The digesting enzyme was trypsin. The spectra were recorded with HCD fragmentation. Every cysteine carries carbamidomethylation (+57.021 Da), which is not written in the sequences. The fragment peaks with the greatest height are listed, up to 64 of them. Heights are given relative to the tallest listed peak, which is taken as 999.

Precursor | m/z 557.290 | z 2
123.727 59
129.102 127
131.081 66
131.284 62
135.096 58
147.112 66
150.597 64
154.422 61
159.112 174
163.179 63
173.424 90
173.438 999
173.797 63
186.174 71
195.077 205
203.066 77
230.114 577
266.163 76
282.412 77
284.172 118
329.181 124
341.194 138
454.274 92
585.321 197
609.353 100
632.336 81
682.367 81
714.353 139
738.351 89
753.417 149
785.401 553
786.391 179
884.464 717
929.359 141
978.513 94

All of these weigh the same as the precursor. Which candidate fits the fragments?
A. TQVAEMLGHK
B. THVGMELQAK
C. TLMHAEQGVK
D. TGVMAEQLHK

Answer: A
Matched b and y ions: 10 for A, 1 for B, 1 for C and 2 for D.

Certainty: confident, 99%
Annotation: y1-H2O = 129.10; y1 = 147.11; b2 = 230.11; y2-H2O = 266.16; y2 = 284.17; b3 = 329.18; y3 = 341.19; y4 = 454.27; y5 = 585.32; y6 = 714.35; y7 = 785.40; y8 = 884.46